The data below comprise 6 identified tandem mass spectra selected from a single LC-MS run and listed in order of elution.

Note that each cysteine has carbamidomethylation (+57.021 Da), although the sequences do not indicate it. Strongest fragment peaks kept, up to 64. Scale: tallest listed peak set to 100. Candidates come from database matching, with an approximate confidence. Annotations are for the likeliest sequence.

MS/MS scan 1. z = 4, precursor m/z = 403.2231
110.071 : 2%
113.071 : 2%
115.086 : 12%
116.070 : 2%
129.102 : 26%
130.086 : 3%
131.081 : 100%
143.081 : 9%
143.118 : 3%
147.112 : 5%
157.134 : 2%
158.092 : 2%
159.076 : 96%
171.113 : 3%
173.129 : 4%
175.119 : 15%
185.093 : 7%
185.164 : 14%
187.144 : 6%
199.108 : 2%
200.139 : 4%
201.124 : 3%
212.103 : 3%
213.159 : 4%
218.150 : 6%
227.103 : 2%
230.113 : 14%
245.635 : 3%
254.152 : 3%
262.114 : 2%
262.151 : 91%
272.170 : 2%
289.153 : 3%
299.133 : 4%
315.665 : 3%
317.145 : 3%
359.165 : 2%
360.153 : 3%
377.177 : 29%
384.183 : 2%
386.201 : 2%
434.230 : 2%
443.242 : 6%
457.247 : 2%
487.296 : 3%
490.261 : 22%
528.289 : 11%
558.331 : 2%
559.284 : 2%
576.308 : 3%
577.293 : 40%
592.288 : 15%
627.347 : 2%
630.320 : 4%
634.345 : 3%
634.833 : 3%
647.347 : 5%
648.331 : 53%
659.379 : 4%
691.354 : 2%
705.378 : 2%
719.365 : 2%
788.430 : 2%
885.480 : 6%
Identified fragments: 175.119 = y1, 272.170 = y2, 487.296 = y4, 558.331 = y5, 659.379 = y6, 788.430 = y7, 885.480 = y8, 443.242 = y8^2, 634.833 = y12^2, 143.081 = b2, 158.092 = y1-17, 386.201 = y7-17^2, 434.230 = y8-18^2, 577.293 = y11-18^2, 115.086 = a2
Potential peptides: {"AAAKPSQAPETASKPR": "firm"}
Modifications: none
Chemical formula: C68H116N22O23
Monoisotopic mass: 1608.8584 Da
Error: +3.1 ppm
Explained intensity: 16%
Residues whose order the peaks leave open: A3-K4, P5-A8, S13-K14

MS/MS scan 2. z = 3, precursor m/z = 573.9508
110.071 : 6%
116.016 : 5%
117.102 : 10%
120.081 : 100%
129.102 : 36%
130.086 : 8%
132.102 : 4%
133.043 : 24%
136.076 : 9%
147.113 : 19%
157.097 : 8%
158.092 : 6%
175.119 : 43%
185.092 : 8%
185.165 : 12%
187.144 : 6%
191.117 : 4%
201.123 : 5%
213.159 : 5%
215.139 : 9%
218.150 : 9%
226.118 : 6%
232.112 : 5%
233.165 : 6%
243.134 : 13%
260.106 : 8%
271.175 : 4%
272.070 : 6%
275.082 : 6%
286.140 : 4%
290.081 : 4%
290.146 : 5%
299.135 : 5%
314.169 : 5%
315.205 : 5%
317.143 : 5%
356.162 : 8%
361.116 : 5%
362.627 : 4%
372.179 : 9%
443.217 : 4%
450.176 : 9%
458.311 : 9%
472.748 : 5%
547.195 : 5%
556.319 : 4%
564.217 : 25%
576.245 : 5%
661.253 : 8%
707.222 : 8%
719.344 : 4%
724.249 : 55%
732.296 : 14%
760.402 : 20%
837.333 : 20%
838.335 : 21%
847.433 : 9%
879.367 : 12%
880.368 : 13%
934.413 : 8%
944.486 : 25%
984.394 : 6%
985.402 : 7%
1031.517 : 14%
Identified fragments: 147.113 = y1, 760.402 = y6, 847.433 = y7, 944.486 = y8, 472.748 = y8^2, 1031.517 = y9, 260.106 = b2, 576.245 = b6, 129.102 = y1-18, 130.086 = y1-17, 232.112 = a2, 133.043 = immonium C(cam)
Potential peptides: {"VCSGTALSPSPDCLKK": "good"}
Modifications: only the fixed ones
Chemical formula: C71H122N20O25S2
Monoisotopic mass: 1718.8331 Da
Error: -1.5 ppm
Explained intensity: 23%
Residues whose order the peaks leave open: V1-C2, S3-A6, P11-K15
Probably co-isolated: NKECEAFICNCDR (3+), giving 175.119 = y1, 290.146 = y2, 450.176 = y3, 564.217 = y4, 724.249 = y5, 732.296 = b6, 837.333 = y6, 879.367 = b7

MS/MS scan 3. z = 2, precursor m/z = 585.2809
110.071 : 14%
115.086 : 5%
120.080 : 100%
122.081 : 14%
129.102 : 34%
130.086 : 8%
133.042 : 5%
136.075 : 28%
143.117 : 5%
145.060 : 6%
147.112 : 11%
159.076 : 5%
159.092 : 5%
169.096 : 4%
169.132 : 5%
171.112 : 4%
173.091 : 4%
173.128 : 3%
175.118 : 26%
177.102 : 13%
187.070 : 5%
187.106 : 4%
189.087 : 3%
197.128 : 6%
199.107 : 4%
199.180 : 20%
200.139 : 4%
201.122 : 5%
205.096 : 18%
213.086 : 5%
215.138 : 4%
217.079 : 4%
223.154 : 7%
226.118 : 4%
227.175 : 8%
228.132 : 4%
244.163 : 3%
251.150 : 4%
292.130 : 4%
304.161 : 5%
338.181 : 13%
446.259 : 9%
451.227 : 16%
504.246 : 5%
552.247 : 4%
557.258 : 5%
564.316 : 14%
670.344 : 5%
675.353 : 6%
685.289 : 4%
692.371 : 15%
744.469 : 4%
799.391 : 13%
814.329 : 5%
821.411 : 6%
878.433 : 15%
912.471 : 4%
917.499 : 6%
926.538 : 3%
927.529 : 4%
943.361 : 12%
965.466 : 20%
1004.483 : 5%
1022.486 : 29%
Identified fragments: 175.118 = y1, 304.161 = y2, 451.227 = y3, 564.316 = y4, 692.371 = y5, 821.411 = y6, 878.433 = y7, 965.466 = y8, 1022.486 = y9, 205.096 = b2, 292.130 = b3, 1004.483 = y9-18, 177.102 = a2, 145.060 = GS internal, 159.076 = GE-28 internal, 187.070 = GE internal, 120.080 = immonium F
Potential peptides: {"FGSGEQIFER": "firm"}
Modifications: none
Chemical formula: C52H76N14O17
Monoisotopic mass: 1168.5513 Da
Error: -3.5 ppm
Explained intensity: 47%
Residues whose order the peaks leave open: none

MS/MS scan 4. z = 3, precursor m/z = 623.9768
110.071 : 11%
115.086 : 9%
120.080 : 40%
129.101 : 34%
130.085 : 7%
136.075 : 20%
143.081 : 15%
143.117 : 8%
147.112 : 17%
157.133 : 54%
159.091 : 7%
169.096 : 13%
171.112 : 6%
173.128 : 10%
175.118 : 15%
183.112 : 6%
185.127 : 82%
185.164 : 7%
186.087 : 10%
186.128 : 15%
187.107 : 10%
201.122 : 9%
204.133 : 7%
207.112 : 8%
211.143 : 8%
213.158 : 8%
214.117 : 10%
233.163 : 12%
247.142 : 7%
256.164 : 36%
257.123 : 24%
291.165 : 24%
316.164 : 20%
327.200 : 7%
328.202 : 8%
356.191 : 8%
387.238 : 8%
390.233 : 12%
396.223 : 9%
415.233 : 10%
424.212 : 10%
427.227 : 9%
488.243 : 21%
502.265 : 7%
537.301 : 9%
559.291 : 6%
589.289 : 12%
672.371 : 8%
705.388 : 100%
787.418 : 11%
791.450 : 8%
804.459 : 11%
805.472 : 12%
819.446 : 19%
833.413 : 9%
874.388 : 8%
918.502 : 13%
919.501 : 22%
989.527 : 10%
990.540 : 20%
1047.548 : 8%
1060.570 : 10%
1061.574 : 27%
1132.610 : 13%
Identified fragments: 175.118 = y1, 488.243 = y4, 589.289 = y5, 672.371 = b6, 819.446 = b7, 1047.548 = b9, 874.388 = y8-64, 233.163 = a2, 791.450 = a7, 120.080 = immonium F
Potential peptides: {"LFSRPAFIDSM[Oxidation]TPSER": "good"}
Modifications: oxidation on M11
Chemical formula: C82H128N22O26S
Monoisotopic mass: 1868.9091 Da
Error: -0.3 ppm
Explained intensity: 15%
Residues whose order the peaks leave open: L1-A6, I8-D9, S10-M11, P13-E15
Probably co-isolated: IAAANVPAFVSGK (2+), giving 147.112 = y1, 185.127 = b2, 204.133 = y2, 256.164 = b3, 291.165 = y3, 327.200 = b4, 390.233 = y4, 537.301 = y5, 705.388 = y7, 804.459 = y8, 918.502 = y9, 989.527 = y10, 1060.570 = y11

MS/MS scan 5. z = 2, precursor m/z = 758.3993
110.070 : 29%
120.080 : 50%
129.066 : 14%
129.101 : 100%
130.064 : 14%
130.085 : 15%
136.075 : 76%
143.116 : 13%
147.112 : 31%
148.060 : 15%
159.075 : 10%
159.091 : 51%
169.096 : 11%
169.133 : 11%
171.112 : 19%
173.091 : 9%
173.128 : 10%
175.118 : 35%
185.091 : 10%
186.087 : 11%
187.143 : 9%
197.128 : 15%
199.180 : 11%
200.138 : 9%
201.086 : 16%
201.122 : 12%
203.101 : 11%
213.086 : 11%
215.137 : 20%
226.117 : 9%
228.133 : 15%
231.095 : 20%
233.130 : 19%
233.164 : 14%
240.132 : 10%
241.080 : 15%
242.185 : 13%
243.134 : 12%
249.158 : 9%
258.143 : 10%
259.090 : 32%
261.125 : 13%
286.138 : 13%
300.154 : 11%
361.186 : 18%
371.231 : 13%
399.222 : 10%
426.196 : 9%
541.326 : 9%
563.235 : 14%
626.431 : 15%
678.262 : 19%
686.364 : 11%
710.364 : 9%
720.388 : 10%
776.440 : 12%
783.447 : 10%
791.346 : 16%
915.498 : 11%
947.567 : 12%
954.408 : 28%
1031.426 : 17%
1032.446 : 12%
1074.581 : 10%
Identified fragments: 148.060 = y1, 242.185 = b2, 371.231 = b3, 541.326 = b5, 783.447 = b7, 259.090 = y2-18
Potential peptides: {"LKELGLELNQTEE": "good"}
Modifications: none
Chemical formula: C65H110N16O25
Monoisotopic mass: 1514.7828 Da
Error: +0.8 ppm
Explained intensity: 8%
Residues whose order the peaks leave open: L1-K2, L4-G5, L6-E7, L8-E12

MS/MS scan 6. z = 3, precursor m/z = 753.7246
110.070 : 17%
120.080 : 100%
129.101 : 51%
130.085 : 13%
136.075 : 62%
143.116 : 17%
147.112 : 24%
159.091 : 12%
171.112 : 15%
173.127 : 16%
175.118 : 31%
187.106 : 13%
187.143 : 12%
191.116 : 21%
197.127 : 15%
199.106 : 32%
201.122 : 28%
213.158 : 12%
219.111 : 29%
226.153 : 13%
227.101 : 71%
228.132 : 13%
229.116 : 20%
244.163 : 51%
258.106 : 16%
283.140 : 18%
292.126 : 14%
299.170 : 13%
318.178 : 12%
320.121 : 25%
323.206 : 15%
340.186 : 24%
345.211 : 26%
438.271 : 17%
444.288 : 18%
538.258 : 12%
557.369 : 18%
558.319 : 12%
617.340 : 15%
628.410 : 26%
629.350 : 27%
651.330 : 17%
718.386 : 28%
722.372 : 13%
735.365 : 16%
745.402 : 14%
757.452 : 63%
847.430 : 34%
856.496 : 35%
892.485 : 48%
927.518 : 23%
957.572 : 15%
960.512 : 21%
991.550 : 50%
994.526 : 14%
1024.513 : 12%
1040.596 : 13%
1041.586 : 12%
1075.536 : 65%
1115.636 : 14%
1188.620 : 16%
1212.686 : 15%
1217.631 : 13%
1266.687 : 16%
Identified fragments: 175.118 = y1, 444.288 = y4, 557.369 = y5, 628.410 = y6, 757.452 = y7, 957.572 = y9, 1115.636 = y11, 558.319 = y11^2, 1212.686 = y12, 219.111 = b2, 318.178 = b3, 191.116 = a2, 258.106 = EGA internal, 120.080 = immonium F
Potential peptides: {"AFVEEGAEVDPSATVEALAVVR": "good"}
Modifications: none
Chemical formula: C99H159N25O35
Monoisotopic mass: 2258.1430 Da
Error: +3.9 ppm
Explained intensity: 25%
Residues whose order the peaks leave open: A1-F2, E4-D10, S12-A13, T14-V15, A19-V21

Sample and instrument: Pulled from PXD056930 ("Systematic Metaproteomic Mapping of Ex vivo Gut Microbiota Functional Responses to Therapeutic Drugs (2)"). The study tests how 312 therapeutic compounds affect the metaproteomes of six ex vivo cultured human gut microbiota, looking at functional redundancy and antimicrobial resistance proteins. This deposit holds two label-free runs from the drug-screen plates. Ex vivo fecal microbiota cultured with drugs; proteins trypsin-digested; label-free nanoLC-MS/MS on C18 tip column, 1 h gradient, Orbitrap Exploris 480, DDA top-15 HCD. Recorded for this sample: organism: human gut metagenome; material: feces (ex vivo cultured gut microbiota). Proteins were subjected to digestion with trypsin. Mass spectrometer Orbitrap Exploris 480, fragmentation HCD.